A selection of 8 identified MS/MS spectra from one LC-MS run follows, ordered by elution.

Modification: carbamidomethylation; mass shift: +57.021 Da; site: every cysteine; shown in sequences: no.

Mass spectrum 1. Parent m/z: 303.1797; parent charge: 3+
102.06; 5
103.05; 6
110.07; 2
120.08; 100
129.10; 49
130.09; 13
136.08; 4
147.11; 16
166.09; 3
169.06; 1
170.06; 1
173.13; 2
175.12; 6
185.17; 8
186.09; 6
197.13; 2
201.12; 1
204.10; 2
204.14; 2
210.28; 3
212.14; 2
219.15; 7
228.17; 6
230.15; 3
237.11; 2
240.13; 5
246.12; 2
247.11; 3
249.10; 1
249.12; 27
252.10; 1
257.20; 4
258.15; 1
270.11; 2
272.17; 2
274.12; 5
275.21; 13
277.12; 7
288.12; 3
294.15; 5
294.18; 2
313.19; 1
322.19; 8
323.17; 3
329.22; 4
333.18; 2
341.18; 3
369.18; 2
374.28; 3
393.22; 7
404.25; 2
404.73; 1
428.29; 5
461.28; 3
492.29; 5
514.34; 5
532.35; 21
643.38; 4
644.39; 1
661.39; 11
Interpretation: VFEGTVKK, probability 99%
Measured neutral mass: 906.517 Da
Fragment matches:
147.11  y(1) +K
275.21  y(2) +K
374.28  y(3) +V
532.35  y(5) +GT
661.39  y(6) +E
404.73  y(7)++ +F
129.10  y(1)-H2O
130.09  y(1)-NH3
257.20  y(2)-H2O
514.34  y(5)-H2O
643.38  y(6)-H2O
322.19  y(6)-H2O++
219.15  a(2)
173.13  internal TV-CO
201.12  internal TV
228.17  internal VK
240.13  internal GTV-H2O
249.12  internal FE-CO
258.15  internal GTV
270.11  internal EGT-H2O
277.12  internal FE
288.12  internal EGT
329.22  internal TVK
102.06  imm. E
120.08  imm. F

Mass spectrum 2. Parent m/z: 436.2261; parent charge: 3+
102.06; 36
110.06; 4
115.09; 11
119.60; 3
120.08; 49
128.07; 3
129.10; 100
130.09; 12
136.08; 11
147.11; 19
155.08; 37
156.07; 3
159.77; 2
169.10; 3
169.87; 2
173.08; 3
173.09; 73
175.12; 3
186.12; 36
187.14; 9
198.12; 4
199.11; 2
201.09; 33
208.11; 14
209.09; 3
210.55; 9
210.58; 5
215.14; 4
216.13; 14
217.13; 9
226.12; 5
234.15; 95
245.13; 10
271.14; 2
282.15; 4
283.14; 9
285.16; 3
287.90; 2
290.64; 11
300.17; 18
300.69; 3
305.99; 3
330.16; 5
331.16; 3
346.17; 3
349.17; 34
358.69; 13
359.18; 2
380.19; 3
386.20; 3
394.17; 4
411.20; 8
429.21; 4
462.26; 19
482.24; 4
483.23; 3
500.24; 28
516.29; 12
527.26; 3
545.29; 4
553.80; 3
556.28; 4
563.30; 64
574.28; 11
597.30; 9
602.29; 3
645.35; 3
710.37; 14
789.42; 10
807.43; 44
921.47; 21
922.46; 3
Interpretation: AEGKNPFTLDSK, probability 99%
Measured neutral mass: 1305.656 Da
Fragment matches:
147.11  y(1) +K
234.15  y(2) +S
349.17  y(3) +D
462.26  y(4) +L
563.30  y(5) +T
282.15  y(5)++
710.37  y(6) +F
807.43  y(7) +P
921.47  y(8) +N
553.80  y(10)++ +GK
201.09  b(2) +AE
386.20  b(4) +GK
500.24  b(5) +N
597.30  b(6) +P
129.10  y(1)-H2O
130.09  y(1)-NH3
216.13  y(2)-H2O
331.16  y(3)-H2O
545.29  y(5)-H2O
789.42  y(7)-H2O
482.24  b(5)-H2O
483.23  b(5)-NH3
290.64  b(6)-NH3++
173.09  a(2)
186.12  internal GK
187.14  internal TL-CO
215.14  internal TL
217.13  internal PF-CO
245.13  internal PF
300.17  internal GKN
330.16  internal TLD
346.17  internal PFT
429.21  internal EGKN
574.28  internal PFTLD
102.06  imm. E
120.08  imm. F

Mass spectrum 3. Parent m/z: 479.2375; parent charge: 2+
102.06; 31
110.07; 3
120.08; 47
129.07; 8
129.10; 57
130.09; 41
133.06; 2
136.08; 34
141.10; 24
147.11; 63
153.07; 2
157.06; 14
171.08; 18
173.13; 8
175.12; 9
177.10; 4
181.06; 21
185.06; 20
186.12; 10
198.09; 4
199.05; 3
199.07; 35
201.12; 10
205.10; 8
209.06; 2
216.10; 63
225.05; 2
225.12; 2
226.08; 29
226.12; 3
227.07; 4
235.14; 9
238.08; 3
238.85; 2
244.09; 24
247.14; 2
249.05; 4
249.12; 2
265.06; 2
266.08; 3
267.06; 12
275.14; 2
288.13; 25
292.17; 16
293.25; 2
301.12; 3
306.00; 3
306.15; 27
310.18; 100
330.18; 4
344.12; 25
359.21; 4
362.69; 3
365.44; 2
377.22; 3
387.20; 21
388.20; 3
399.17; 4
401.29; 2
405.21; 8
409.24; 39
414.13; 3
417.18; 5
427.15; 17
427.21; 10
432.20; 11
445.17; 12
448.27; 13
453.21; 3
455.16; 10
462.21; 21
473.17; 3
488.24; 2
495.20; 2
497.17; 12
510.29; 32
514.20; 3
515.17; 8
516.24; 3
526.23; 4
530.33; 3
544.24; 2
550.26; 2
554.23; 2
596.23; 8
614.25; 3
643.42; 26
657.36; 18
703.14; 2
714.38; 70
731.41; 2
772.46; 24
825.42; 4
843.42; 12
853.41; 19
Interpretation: NEGFTVYK, probability 99%
Measured neutral mass: 956.460 Da
Fragment matches:
147.11  y(1) +K
310.18  y(2) +Y
409.24  y(3) +V
510.29  y(4) +T
657.36  y(5) +F
714.38  y(6) +G
843.42  y(7) +E
244.09  b(2) +NE
301.12  b(3) +G
129.10  y(1)-H2O
130.09  y(1)-NH3
292.17  y(2)-H2O
825.42  y(7)-H2O
226.08  b(2)-H2O
227.07  b(2)-NH3
216.10  a(2)
173.13  internal TV-CO
177.10  internal GF-CO
201.12  internal TV
205.10  internal GF
249.12  internal FT
288.13  internal GFT-H2O
306.15  internal GFT
405.21  internal GFTV
102.06  imm. E
120.08  imm. F
136.08  imm. Y

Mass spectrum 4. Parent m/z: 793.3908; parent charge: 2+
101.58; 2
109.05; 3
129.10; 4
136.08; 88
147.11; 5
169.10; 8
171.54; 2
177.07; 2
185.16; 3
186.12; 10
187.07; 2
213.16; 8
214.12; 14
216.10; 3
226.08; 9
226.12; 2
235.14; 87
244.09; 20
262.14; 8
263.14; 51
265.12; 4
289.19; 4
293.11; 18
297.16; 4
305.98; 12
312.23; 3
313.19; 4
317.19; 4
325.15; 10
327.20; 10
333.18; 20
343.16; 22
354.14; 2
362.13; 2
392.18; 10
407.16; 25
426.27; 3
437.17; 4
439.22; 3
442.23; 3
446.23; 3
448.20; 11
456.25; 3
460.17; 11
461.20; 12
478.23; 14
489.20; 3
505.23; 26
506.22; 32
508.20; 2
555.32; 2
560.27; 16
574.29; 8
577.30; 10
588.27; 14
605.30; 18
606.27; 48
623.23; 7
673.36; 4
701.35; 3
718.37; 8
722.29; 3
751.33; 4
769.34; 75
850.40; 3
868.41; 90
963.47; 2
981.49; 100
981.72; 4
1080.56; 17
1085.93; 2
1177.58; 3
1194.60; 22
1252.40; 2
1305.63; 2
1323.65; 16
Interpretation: VYENVIVYTGDADK, probability 99%
Measured neutral mass: 1584.767 Da
Fragment matches:
147.11  y(1) +K
262.14  y(2) +D
333.18  y(3) +A
448.20  y(4) +D
505.23  y(5) +G
606.27  y(6) +T
769.34  y(7) +Y
868.41  y(8) +V
981.49  y(9) +I
1080.56  y(10) +V
1194.60  y(11) +N
1323.65  y(12) +E
263.14  b(2) +VY
392.18  b(3) +E
506.22  b(4) +N
605.30  b(5) +V
718.37  b(6) +I
129.10  y(1)-H2O
751.33  y(7)-H2O
850.40  y(8)-H2O
1177.58  y(11)-NH3
1305.63  y(12)-H2O
489.20  b(4)-NH3
588.27  b(5)-NH3
701.35  b(6)-NH3
235.14  a(2)
478.23  a(4)
577.30  a(5)
185.16  internal VI-CO
186.12  internal NV-CO
187.07  internal DA
213.16  internal VI
214.12  internal NV
216.10  internal EN-CO
226.08  internal EN-H2O
244.09  internal EN
265.12  internal YT
293.11  internal YE
312.23  internal VIV
325.15  internal ENV-H2O
327.20  internal NVI
343.16  internal ENV
407.16  internal YEN
426.27  internal NVIV
437.17  internal YTGD
456.25  internal ENVI
136.08  imm. Y

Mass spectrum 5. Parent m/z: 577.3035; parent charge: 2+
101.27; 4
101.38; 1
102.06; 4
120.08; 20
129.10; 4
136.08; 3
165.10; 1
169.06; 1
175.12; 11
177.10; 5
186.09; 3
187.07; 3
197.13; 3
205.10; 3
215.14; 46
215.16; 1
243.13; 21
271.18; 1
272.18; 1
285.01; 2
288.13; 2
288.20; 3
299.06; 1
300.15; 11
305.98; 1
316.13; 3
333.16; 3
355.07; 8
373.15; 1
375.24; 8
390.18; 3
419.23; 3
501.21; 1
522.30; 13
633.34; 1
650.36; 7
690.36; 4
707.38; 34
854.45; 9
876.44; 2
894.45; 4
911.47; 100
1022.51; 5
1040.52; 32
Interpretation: IEGFGQFSIR, probability 99%
Measured neutral mass: 1152.592 Da
Fragment matches:
175.12  y(1) +R
288.20  y(2) +I
375.24  y(3) +S
522.30  y(4) +F
650.36  y(5) +Q
707.38  y(6) +G
854.45  y(7) +F
911.47  y(8) +G
1040.52  y(9) +E
243.13  b(2) +IE
300.15  b(3) +G
271.18  y(2)-NH3
633.34  y(5)-NH3
690.36  y(6)-NH3
894.45  y(8)-NH3
1022.51  y(9)-H2O
215.14  a(2)
169.06  internal EG-H2O
177.10  internal GF-CO
186.09  internal GQ
187.07  internal EG
205.10  internal GF
333.16  internal FGQ
390.18  internal GFGQ
102.06  imm. E
120.08  imm. F

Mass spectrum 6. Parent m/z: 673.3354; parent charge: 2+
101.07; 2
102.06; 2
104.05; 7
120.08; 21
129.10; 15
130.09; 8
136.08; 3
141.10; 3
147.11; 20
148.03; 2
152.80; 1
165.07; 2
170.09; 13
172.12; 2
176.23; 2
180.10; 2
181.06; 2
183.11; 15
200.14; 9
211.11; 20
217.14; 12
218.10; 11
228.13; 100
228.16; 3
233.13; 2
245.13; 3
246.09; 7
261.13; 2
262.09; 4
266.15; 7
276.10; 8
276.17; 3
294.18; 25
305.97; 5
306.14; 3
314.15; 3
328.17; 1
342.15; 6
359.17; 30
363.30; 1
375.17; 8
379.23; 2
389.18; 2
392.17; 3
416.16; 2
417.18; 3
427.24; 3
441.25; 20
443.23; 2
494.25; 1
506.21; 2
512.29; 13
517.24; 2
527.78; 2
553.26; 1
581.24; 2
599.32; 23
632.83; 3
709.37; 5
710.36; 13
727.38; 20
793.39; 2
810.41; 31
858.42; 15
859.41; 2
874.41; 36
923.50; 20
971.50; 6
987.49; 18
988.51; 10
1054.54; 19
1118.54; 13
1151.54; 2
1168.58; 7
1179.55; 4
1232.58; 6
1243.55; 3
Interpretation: INMIM[Oxidation]QSAFFK, probability 98%
Measured neutral mass: 1344.656 Da
Fragment matches:
147.11  y(1) +K
294.18  y(2) +F
441.25  y(3) +F
512.29  y(4) +A
599.32  y(5) +S
727.38  y(6) +Q
874.41  y(7) +M[Oxidation]
987.49  y(8) +I
494.25  y(8)++
1118.54  y(9) +M
1232.58  y(10) +N
228.13  b(2) +IN
359.17  b(3) +M
129.10  y(1)-H2O
130.09  y(1)-NH3
276.17  y(2)-H2O
709.37  y(6)-H2O
710.36  y(6)-NH3
810.41  y(7)-CH4SO
923.50  y(8)-CH4SO
1054.54  y(9)-CH4SO
1168.58  y(10)-CH4SO
211.11  b(2)-NH3
342.15  b(3)-NH3
200.14  a(2)
217.14  internal MI-CO
218.10  internal NM-CO
233.13  internal IM[Oxidation]-CO
245.13  internal MI
246.09  internal NM
261.13  internal IM[Oxidation]
276.10  internal M[Oxidation]Q
306.14  internal SAF
392.17  internal MIM[Oxidation]
506.21  internal NMIM[Oxidation]
101.07  imm. Q
104.05  imm. M
120.08  imm. F

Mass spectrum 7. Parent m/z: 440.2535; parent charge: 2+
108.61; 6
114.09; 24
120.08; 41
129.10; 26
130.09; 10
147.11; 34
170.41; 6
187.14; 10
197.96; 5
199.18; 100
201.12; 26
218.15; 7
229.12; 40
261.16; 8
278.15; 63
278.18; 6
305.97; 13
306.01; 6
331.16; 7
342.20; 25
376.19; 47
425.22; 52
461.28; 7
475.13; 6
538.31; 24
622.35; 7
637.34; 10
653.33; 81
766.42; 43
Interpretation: IIDIFMK, probability 99%
Measured neutral mass: 878.492 Da
Fragment matches:
147.11  y(1) +K
278.15  y(2) +M
425.22  y(3) +F
538.31  y(4) +I
653.33  y(5) +D
766.42  y(6) +I
342.20  b(3) +IID
129.10  y(1)-H2O
130.09  y(1)-NH3
199.18  a(2)
201.12  internal ID-CO
229.12  internal ID
261.16  internal IF
376.19  internal DIF
120.08  imm. F

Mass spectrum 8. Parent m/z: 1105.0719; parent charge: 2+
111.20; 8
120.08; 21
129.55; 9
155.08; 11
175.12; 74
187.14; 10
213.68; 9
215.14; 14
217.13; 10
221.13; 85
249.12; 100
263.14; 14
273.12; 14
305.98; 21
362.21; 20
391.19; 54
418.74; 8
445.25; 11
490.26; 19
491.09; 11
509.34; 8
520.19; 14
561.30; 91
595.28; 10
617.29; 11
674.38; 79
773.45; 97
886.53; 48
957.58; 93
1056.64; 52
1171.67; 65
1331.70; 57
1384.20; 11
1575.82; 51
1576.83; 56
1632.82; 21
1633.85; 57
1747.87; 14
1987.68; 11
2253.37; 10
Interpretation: TFITNGPFCDVAIVIAVTDR, probability 99%
Measured neutral mass: 2208.129 Da
Fragment matches:
175.12  y(1) +R
391.19  y(3) +TD
490.26  y(4) +V
561.30  y(5) +A
773.45  y(7) +VI
886.53  y(8) +I
957.58  y(9) +A
1056.64  y(10) +V
1171.67  y(11) +D
1331.70  y(12) +C
1575.82  y(14) +PF
249.12  b(2) +TF
362.21  b(3) +I
273.12  y(2)-NH3
445.25  b(4)-H2O
617.29  b(6)-NH3
221.13  a(2)
155.08  internal GP
187.14  internal IT-CO
215.14  internal IT
520.19  internal PFCD
120.08  imm. F
1576.83  y(14) isotope

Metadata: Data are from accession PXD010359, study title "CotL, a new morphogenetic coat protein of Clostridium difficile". The sample was prepared from Clostridioides difficile 630. Sample details: strain: 630; material: spores; extract: total spore proteins, urea 8 M. Cleaved with trypsin. Fragmentation: HCD; instrument: Q Exactive HF.